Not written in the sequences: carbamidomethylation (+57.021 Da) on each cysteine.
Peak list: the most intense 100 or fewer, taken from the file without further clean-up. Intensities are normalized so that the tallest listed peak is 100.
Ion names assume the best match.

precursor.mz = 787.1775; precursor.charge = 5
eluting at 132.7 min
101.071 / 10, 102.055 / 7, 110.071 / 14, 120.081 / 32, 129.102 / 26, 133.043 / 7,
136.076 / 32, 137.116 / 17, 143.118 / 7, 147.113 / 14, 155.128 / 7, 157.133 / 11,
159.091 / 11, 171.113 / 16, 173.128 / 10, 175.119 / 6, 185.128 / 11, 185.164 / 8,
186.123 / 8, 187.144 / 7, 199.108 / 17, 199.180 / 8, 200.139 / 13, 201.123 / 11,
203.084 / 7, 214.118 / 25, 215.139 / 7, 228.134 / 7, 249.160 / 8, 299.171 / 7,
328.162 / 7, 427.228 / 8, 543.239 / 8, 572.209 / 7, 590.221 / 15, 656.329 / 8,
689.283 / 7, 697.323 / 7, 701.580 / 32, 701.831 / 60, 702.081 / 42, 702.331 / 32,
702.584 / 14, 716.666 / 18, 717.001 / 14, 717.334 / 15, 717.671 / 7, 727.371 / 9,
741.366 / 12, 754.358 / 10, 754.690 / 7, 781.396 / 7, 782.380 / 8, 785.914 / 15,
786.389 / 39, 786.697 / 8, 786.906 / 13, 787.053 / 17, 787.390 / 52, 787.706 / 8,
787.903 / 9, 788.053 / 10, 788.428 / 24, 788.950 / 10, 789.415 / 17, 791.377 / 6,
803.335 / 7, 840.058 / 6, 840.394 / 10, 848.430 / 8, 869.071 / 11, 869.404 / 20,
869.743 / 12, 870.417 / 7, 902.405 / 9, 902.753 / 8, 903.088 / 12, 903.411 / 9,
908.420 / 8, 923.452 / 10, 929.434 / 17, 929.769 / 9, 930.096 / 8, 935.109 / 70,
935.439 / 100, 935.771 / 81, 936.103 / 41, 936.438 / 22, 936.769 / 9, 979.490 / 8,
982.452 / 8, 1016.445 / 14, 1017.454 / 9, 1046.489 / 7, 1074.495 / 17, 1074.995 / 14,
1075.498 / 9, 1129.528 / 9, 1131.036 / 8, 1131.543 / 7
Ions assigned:
102.055,imm. E
110.071,imm. H
120.081,imm. F
129.102,y1-H2O
133.043,imm. C(cam)
147.113,y1
159.091,imm. W
228.134,internal-IGG
299.171,internal-IGGA
328.162,internal-NVN
427.228,internal-VNVN
543.239,internal-PTSGAE
572.209,b6-H2O
590.221,b6
716.666,y22+++
717.001,y22+++ M+1
717.334,y22+++ M+2
717.671,y22+++ M+3
754.358,y23+++
754.690,y23+++ M+1
803.335,b8
840.058,y26+++
840.394,y26+++ M+1
869.071,y27+++
869.404,y27+++ M+1
869.743,y27+++ M+2
902.405,b9
902.753,y28+++
903.088,y28+++ M+1
903.411,b9 M+1
908.420,y18++
935.109,y29+++
935.439,y29+++ M+1
935.771,y29+++ M+2
936.103,y29+++ M+3
1016.445,b10
1017.454,b10 M+1
1074.495,y22++
1074.995,y22++ M+1
1075.498,y22++ M+2
1129.528,b11
Match: GSDCGIVNVNIPTSGAEIGGAFGGEKHTGGGRESGSDAWK (good)
PTMs: only the fixed ones | Theoretical neutral mass: 3930.8191 Da | Error: +8.1 ppm | Cleavages seen: 12 of 39 | Source protein: Alpha-aminoadipic semialdehyde dehydrogenase (ALDH7A1, P49419)

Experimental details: The sample comes from Homo sapiens. Experimental condition: material: prostate tissue (FFPE radical prostatectomy); extract: whole cell protein extract, SAX fractionated; method: Super-SILAC spike-in reference, Q Exactive. Proteins were digested with trypsin. Fragmentation type: HCD.